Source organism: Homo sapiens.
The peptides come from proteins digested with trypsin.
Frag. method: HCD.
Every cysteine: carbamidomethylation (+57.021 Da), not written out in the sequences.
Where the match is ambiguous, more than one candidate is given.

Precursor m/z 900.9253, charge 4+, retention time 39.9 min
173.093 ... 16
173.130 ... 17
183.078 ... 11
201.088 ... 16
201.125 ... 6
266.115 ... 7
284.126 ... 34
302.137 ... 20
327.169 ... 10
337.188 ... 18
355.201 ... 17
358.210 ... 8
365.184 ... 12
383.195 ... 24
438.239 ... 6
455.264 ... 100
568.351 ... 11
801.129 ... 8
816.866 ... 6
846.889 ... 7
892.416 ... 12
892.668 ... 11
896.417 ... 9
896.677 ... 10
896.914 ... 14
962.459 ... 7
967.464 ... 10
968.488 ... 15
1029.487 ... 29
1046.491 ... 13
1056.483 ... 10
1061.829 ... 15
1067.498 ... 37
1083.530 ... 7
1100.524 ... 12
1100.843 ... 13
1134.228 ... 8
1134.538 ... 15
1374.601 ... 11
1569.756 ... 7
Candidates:
1) EATVNGEENGAHEINNHSKPM[Oxidation]EIDGDVEIPPNK, 90%
PTMs: oxidation on M21
Chemical formula: C149H234N44O58S
Share of listed intensity explained: 65%
Bonds covered: 10 of 32
Protein match: F-box-like/WD repeat-containing protein TBL1Y (TBL1Y, Q9BQ87)
Location: 139-171
Protein's organism: Homo sapiens
Precursor neutral mass: 3599.672 Da
Residues whose order the peaks leave open: E1-A2, G6-E7, E8-K19, P20-I23, D24-E28, P31-K33
Marked peaks: 173.09 a2 | 173.13 int TV-CO | 183.08 b2-H2O | 201.09 b2 | 201.13 int TV | 284.13 b3-H2O | 302.14 b3 | 358.21 y3 | 383.20 b4-H2O | 438.24 y4-NH3 | 455.26 y4 | 568.35 y5 | 896.42 prec-H2O⁴⁺ | 896.68 prec-NH3⁴⁺ | 967.46 y26³⁺ | 1029.49 y28³⁺ | 1056.48 b20-NH3²⁺ | 1067.50 y29³⁺ | 1083.53 y10 | 1100.52 y30³⁺ | 1569.76 y14